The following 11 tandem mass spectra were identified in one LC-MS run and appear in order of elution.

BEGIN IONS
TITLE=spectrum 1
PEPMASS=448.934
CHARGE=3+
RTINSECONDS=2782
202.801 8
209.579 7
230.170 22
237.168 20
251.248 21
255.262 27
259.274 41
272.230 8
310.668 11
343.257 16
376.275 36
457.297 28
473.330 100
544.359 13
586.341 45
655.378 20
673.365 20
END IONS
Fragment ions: 230.170: whole tag | 237.168: y2²⁺ | 343.257: b1 | 376.275: y1 | 457.297: b2 | 473.330: y2 | 544.359: y3 | 586.341: b3 | 673.365: b4
What it could be:
#1 (tmt)-LNESQAPK(tmt), probability 99%
Mods: a TMT 6/10/11-plex tag on the N-terminus and a TMT 6/10/11-plex tag on K8
Elemental formula: C53[13C]8H103N13[15N]2O18
Calculated mass: 1343.7815 Da
Share of listed intensity explained: 68%
Organism: Staphylococcus aureus
Observed mass: 1343.780 Da

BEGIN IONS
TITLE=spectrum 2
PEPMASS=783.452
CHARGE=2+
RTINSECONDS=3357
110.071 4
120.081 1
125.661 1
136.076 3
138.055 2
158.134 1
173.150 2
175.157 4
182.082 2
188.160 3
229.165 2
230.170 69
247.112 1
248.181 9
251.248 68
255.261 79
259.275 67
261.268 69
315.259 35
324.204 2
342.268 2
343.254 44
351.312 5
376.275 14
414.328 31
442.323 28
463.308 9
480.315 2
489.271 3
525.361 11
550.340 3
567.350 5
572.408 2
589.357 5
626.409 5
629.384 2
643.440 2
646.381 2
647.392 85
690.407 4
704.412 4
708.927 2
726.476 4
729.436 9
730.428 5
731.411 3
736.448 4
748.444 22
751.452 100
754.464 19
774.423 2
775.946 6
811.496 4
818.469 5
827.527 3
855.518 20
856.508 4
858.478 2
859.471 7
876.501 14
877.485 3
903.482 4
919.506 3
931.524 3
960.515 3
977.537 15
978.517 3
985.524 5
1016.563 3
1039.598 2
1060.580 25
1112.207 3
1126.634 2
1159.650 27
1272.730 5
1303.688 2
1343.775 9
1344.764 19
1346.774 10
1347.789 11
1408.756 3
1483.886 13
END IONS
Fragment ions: 230.170: whole tag | 315.259: a1 | 343.254: b1 | 376.275: y1 | 414.328: a2 | 442.323: b2 | 463.308: y2 | 489.271: y7²⁺ | 525.361: b3-CH4SO | 550.340: y3 | 589.357: b3 | 626.409: b4-CH4SO | 629.384: y4-H2O | 647.392: y4 | 690.407: b4 | 730.428: y5-H2O | 731.411: y5-NH3 | 748.444: y5 | 751.452: p-CH4SO²⁺ | 754.464: b5-CH4SO | 818.469: b5 | 855.518: b6-CH4SO | 858.478: y6-H2O | 859.471: y6-NH3 | 876.501: y6 | 919.506: b6 | 960.515: y7-NH3 | 977.537: y7 | 1016.563: b7 | 1039.598: b8-CH4SO | 1060.580: y8-CH4SO | 1126.634: b9-CH4SO | 1159.650: y9-CH4SO
What it could be:
#1 (tmt)-IVM(ox)TQTPSSK(tmt), probability 99%
Mods: a TMT 6/10/11-plex tag on the N-terminus, oxidation on M3 and a TMT 6/10/11-plex tag on K10
Elemental formula: C62[13C]8H122N14[15N]2O21S
Calculated mass: 1564.8900 Da
Share of listed intensity explained: 57%
Observed mass: 1564.889 Da

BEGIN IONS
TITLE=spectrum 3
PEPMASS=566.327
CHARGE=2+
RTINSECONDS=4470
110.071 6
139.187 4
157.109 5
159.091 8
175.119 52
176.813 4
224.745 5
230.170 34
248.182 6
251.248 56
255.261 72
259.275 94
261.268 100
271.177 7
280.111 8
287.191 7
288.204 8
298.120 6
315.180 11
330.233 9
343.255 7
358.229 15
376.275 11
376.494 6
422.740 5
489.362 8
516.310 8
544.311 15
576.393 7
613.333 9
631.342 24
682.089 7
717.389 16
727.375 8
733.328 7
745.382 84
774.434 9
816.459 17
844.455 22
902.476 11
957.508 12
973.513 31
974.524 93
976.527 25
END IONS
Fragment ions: 157.109: y1-H2O | 159.091: imm. W | 175.119: y1 | 230.170: whole tag | 271.177: y2-NH3 | 287.191: b1 | 288.204: y2 | 330.233: a2 | 358.229: b2 | 516.310: a3 | 544.311: b3 | 613.333: b4-H2O | 631.342: b4 | 717.389: a5 | 727.375: b5-H2O | 745.382: b5 | 774.434: y6 | 816.459: a6 | 844.455: b6
What it could be:
#1 (tmt)-GAWSNVLR, probability 90%
Mods: a TMT 6/10/11-plex tag on the N-terminus
Elemental formula: C48[13C]4H83N14[15N]O13
Calculated mass: 1130.6399 Da
Share of listed intensity explained: 37%
Observed mass: 1130.639 Da

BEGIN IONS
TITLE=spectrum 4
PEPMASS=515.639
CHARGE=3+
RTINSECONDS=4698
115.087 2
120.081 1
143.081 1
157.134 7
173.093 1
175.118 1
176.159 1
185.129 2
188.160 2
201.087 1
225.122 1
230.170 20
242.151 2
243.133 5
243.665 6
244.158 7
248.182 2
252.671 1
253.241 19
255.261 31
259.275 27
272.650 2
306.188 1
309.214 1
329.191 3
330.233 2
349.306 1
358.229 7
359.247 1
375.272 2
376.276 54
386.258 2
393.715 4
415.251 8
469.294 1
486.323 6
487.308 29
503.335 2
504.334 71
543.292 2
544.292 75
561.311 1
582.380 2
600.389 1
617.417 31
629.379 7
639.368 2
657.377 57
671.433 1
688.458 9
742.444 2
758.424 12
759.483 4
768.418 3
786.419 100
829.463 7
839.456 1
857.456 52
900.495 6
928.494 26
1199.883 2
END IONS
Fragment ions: 115.087: int. AA-CO | 143.081: int. AA | 157.134: int. AL-CO | 173.093: int. EA-CO | 185.129: int. AL | 201.087: int. EA | 225.122: int. EL-H2O | 230.170: whole tag | 242.151: int. LQ | 243.133: int. EL | 244.158: y2-NH3²⁺ | 252.671: y2²⁺ | 309.214: y3²⁺ | 330.233: a1 | 358.229: b1 | 359.247: y1-NH3 | 376.276: y1 | 415.251: b2 | 486.323: y2-H2O | 487.308: y2-NH3 | 504.334: y2 | 544.292: b3 | 600.389: y3-NH3 | 617.417: y3 | 629.379: a4 | 639.368: b4-H2O | 657.377: b4 | 671.433: y4-NH3 | 688.458: y4 | 758.424: a5 | 786.419: b5 | 829.463: a6 | 857.456: b6 | 900.495: a7 | 928.494: b7
What it could be:
#1 (tmt)-QGELEAALQK(tmt), probability 99%
Mods: a TMT 6/10/11-plex tag on the N-terminus and a TMT 6/10/11-plex tag on K10
Elemental formula: C62[13C]8H119N15[15N]2O21
Calculated mass: 1543.8976 Da
Share of listed intensity explained: 83%
Organism: Mus musculus
Observed mass: 1543.895 Da

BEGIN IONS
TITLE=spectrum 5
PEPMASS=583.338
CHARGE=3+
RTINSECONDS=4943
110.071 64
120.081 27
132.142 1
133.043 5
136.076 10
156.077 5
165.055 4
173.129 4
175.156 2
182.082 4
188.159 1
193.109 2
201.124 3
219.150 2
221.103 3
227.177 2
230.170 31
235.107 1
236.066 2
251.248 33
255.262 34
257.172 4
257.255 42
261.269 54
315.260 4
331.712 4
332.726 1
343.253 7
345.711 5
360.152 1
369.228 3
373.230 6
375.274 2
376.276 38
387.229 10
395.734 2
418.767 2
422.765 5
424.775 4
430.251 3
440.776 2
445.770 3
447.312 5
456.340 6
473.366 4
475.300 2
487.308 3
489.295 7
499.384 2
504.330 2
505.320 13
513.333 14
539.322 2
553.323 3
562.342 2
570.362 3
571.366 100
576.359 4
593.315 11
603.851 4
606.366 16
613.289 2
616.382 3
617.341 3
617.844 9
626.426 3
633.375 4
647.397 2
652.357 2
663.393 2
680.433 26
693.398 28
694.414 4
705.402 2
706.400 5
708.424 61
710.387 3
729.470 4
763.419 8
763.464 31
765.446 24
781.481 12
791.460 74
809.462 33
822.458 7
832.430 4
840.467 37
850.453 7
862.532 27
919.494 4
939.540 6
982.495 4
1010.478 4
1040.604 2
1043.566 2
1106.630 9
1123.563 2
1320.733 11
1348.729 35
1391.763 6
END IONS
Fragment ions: 110.071: imm. H | 120.081: imm. F | 173.129: int. TV-CO | 201.124: int. TV | 230.170: whole tag | 235.107: int. FS | 315.260: a1 | 343.253: b1 | 345.711: b4-H2O²⁺ | 376.276: y1 | 445.770: b6-H2O²⁺ | 456.340: b2 | 487.308: y2-H2O | 505.320: y2 | 571.366: b3 | 606.366: y3 | 680.433: a4 | 693.398: y4 | 708.424: b4 | 791.460: b5-H2O | 822.458: y5-H2O | 840.467: y5 | 939.540: y6
What it could be:
#1 (tmt)-ILDHTVFSTEK(tmt), probability 99%
Mods: a TMT 6/10/11-plex tag on the N-terminus and a TMT 6/10/11-plex tag on K11
Elemental formula: C74[13C]8H132N16[15N]2O23
Calculated mass: 1746.9922 Da
Share of listed intensity explained: 49%
Observed mass: 1746.992 Da

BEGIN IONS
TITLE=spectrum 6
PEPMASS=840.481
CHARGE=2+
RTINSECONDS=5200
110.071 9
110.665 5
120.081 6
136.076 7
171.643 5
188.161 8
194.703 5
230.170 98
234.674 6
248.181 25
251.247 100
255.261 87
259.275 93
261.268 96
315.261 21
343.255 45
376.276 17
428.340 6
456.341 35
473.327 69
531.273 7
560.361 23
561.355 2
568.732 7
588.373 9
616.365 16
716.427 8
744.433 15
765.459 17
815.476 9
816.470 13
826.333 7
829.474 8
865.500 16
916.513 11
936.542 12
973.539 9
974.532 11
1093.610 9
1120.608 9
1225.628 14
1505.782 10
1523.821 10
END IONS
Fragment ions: 120.081: imm. F | 230.170: whole tag | 315.261: a1 | 343.255: b1 | 376.276: y1 | 428.340: a2 | 456.341: b2 | 473.327: y2 | 560.361: y3 | 588.373: a3 | 616.365: b3 | 744.433: b4 | 815.476: b5 | 865.500: y6 | 916.513: b6 | 936.542: y7 | 973.539: b7 | 1120.608: b8
What it could be:
#1 (tmt)-LIC(cam)QATGFSPK(tmt), probability 99%
Mods: a TMT 6/10/11-plex tag on the N-terminus, carbamidomethylation on C3 and a TMT 6/10/11-plex tag on K11
Elemental formula: C70[13C]8H128N16[15N]2O20S
Calculated mass: 1678.9482 Da
Share of listed intensity explained: 43%
Observed mass: 1678.947 Da

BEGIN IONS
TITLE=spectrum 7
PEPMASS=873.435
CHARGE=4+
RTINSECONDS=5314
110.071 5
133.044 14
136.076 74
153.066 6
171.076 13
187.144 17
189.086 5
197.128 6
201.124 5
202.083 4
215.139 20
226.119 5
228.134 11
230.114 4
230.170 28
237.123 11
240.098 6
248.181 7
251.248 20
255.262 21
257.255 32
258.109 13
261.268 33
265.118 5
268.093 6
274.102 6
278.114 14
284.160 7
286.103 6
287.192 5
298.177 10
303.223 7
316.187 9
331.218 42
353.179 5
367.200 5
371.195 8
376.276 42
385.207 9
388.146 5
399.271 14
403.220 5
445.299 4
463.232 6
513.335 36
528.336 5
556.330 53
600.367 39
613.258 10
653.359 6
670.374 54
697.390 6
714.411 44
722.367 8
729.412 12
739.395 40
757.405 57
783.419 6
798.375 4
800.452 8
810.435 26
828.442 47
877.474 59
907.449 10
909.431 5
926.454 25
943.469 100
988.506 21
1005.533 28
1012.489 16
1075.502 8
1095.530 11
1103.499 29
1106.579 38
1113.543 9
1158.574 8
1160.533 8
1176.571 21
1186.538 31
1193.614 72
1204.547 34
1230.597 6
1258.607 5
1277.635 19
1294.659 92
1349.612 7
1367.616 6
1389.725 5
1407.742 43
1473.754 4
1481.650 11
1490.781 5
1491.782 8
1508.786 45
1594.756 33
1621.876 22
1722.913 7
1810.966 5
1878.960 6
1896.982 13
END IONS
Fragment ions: 110.071: imm. H | 133.044: imm. C(cam) | 136.076: imm. Y | 171.076: int. ST-H2O | 187.144: int. TL-CO | 189.086: int. ST | 197.128: int. TL-H2O | 201.124: int. LS | 202.083: int. NS | 215.139: int. TL | 226.119: int. PQ | 228.134: int. NL | 230.114: int. TQ | 230.170: whole tag | 237.123: int. TY-CO | 265.118: int. TY | 274.102: int. SAD | 278.114: int. YN | 298.177: int. TLT-H2O | 303.223: a1 | 316.187: int. TLT | 331.218: b1 | 376.276: y1 | 388.146: int. NSAD | 403.220: int. STLT | 513.335: y2 | 528.336: a3 | 556.330: b3 | 600.367: y3 | 613.258: int. PQNSAD | 670.374: b4 | 697.390: y4-NH3 | 714.411: y4 | 729.412: a5 | 739.395: b5-H2O | 757.405: b5 | 800.452: a6 | 810.435: b6-H2O | 828.442: b6 | 877.474: y5 | 943.469: b7 | 988.506: y6-NH3 | 1005.533: y6 | 1075.502: a8 | 1103.499: b8 | 1106.579: y7 | 1186.538: b9-H2O | 1193.614: y8 | 1204.547: b9 | 1277.635: y9-NH3 | 1294.659: y9 | 1349.612: b10-H2O | 1367.616: b10 | 1389.725: y10-H2O | 1407.742: y10 | 1481.650: b11 | 1490.781: y11-H2O | 1491.782: y11-H2O 13C | 1508.786: y11 | 1621.876: y12 | 1722.913: y13 | 1896.982: y15
What it could be:
#1 (tmt)-TPQNSADC(cam)TYNLSSTLTLTSTQYNSHK(tmt), probability 99%
Mods: a TMT 6/10/11-plex tag on the N-terminus, carbamidomethylation on C8 and a TMT 6/10/11-plex tag on K27
Elemental formula: C142[13C]8H238N38[15N]2O53S
Calculated mass: 3489.7088 Da
Share of listed intensity explained: 78%
Observed mass: 3489.711 Da

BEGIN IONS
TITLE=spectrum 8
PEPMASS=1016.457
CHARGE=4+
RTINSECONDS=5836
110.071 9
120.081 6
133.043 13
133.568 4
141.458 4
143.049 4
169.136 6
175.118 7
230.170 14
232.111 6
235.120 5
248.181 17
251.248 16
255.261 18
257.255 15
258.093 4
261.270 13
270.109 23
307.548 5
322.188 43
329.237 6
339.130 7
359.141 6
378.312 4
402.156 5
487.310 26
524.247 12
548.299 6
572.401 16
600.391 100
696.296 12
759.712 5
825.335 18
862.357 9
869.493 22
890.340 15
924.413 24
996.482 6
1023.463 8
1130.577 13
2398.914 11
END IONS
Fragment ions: 110.071: imm. H | 120.081: imm. F | 133.043: imm. C(cam) | 175.118: y1 | 230.170: whole tag | 235.120: int. PH | 258.093: int. PC(cam) | 270.109: int. PGD | 322.188: y2 | 329.237: b1 | 359.141: int. C(cam)TP | 487.310: b3 | 524.247: y4 | 572.401: a4 | 600.391: b4 | 696.296: y6 | 825.335: y7 | 869.493: b7 | 924.413: y8 | 1023.463: y9 | 1130.577: b9
What it could be:
#1 (tmt)-VTGLPGDC(cam)TPC(cam)TC(cam)PHHPPFSFSPTC(cam)VVEGDSDFR, probability 90%
Mods: a TMT 6/10/11-plex tag on the N-terminus, carbamidomethylation on C8, carbamidomethylation on C11, carbamidomethylation on C13 and carbamidomethylation on C25
Elemental formula: C172[13C]4H261N46[15N]O56S4
Calculated mass: 4061.8008 Da
Share of listed intensity explained: 68%
Organism: Mus musculus
Observed mass: 4061.799 Da

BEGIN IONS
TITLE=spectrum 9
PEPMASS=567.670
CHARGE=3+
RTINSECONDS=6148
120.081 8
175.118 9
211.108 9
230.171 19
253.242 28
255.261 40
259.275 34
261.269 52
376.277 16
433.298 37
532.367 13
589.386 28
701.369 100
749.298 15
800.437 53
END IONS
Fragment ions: 230.171: whole tag | 376.277: y1 | 433.298: y2 | 532.367: y3 | 589.386: y4 | 701.369: b4 | 800.437: b5
What it could be:
#1 (tmt)-NIEDVIAQGVGK(tmt), probability 98%
Mods: a TMT 6/10/11-plex tag on the N-terminus and a TMT 6/10/11-plex tag on K12
Elemental formula: C69[13C]8H131N17[15N]2O23
Calculated mass: 1699.9874 Da
Share of listed intensity explained: 58%
Observed mass: 1699.988 Da

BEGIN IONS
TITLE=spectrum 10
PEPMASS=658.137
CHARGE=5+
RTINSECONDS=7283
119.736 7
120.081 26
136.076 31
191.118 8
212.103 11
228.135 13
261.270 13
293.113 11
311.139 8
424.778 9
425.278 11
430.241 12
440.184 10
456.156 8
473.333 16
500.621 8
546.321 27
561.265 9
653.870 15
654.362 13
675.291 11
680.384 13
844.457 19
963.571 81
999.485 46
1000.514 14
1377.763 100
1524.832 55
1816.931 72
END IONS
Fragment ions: 120.081: imm. F | 136.076: imm. Y | 212.103: int. PN | 228.135: int. LN | 293.113: int. YE | 311.139: int. FY | 424.778: b3²⁺ | 440.184: int. FYE | 546.321: b5²⁺ | 561.265: y4 | 653.870: b7²⁺ | 680.384: b8-H2O²⁺ | 844.457: b10²⁺ | 963.571: b4 | 999.485: y8 | 1377.763: b8 | 1524.832: b9 | 1816.931: b11
What it could be:
#1 (tmt)-FNK(tmt)DQQSAFYEILNMPNLNEEQR, probability 90%
Mods: a TMT 6/10/11-plex tag on the N-terminus and a TMT 6/10/11-plex tag on K3
Elemental formula: C139[13C]8H226N36[15N]2O45S
Calculated mass: 3285.6494 Da
Share of listed intensity explained: 82%
Organism: Staphylococcus aureus
Observed mass: 3285.649 Da

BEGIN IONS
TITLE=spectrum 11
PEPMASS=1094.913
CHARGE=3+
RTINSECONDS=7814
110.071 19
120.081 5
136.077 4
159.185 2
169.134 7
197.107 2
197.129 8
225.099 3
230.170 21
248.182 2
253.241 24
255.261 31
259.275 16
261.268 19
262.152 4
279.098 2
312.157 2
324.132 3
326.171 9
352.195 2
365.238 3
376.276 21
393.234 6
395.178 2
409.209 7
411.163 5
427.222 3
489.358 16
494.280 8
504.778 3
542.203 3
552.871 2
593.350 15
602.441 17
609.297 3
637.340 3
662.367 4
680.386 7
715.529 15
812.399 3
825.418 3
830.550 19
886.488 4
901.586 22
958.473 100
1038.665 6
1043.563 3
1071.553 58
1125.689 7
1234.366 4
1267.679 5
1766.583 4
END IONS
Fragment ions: 110.071: imm. H | 136.077: imm. Y | 169.134: int. PV-CO | 197.129: int. PV | 225.099: int. SH | 230.170: whole tag | 279.098: int. YD | 324.132: int. HAD | 326.171: int. DIP | 365.238: a1 | 376.276: y1 | 393.234: b1 | 411.163: int. SHAD | 427.222: int. PVET | 489.358: y2 | 494.280: b2 | 593.350: b3 | 602.441: y3 | 662.367: b4-H2O | 680.386: b4 | 715.529: y4 | 830.550: y5 | 901.586: y6 | 958.473: b6 | 1038.665: y7 | 1043.563: a7 | 1071.553: b7 | 1125.689: y8 | 1267.679: b9
What it could be:
#1 (tmt)-YTVSYDIPVETVDSDLMSHADIIIK(tmt), probability 99%
Mods: a TMT 6/10/11-plex tag on the N-terminus and a TMT 6/10/11-plex tag on K25
Elemental formula: C142[13C]8H238N30[15N]2O47S
Calculated mass: 3281.7147 Da
Share of listed intensity explained: 73%
Organism: Mus musculus
Observed mass: 3281.717 Da

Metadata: Sample origin: Mus musculus. The study asks how the Mediator kinases CDK8 and CDK19 control intestinal secretory cell differentiation. Mouse small intestinal organoids lacking both kinases were compared with wild-type organoids by phospho-proteomics, and Mediator and SWI/SNF interactors were identified by immunoprecipitation (MED1, MED12, ARID1A, IgG controls). The one deposited run is a TMT-multiplexed mix of conditions. Experimental condition: material: small intestinal organoids. Digestion: trypsin. Mass spectrometer used: Orbitrap Exploris 480.